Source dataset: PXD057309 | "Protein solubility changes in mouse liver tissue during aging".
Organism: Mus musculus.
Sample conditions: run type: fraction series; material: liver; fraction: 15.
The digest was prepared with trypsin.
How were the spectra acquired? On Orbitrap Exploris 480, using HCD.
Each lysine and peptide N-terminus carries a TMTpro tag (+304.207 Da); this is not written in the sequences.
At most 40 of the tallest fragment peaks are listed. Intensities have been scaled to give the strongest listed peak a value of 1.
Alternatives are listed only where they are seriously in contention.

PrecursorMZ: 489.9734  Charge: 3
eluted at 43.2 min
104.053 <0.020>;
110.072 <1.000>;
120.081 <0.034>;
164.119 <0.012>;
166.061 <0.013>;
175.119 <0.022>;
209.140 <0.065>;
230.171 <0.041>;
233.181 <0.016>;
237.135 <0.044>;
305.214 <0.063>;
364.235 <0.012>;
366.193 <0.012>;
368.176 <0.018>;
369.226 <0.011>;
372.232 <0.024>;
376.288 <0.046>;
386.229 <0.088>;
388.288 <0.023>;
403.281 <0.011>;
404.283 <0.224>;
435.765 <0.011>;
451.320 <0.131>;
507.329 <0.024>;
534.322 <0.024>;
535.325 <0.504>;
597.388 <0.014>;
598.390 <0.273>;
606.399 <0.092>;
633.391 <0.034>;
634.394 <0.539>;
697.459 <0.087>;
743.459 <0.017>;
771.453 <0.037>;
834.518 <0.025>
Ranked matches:
* VMVHVFK: 0.99
PTMs: only the fixed ones
Formula: C57[13C]14H116N12[15N]4O14S
Precursor mass error: +3.7 ppm
Intensity explained: 93%
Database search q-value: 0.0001
Organism: Mus musculus
Measured neutral mass: 1466.898 Da
Order not fixed by the main ion series: none
Assigned peaks:
| m/z | ion |
|---|---|
| 104.05 | imm. M |
| 110.07 | imm. H |
| 120.08 | imm. F |
| 209.14 | VH-CO internal |
| 237.14 | VH internal |
| 305.21 | tag ion |
| 368.18 | MVH internal |
| 376.29 | a1 |
| 386.23 | b4^2 |
| 404.28 | b1 |
| 435.77 | b5^2 |
| 451.32 | y1 |
| 507.33 | a2 |
| 535.33 | b2 |
| 598.39 | y2 |
| 606.40 | a3 |
| 634.39 | b3 |
| 697.46 | y3 |
| 743.46 | a4 |
| 771.45 | b4 |
| 834.52 | y4 |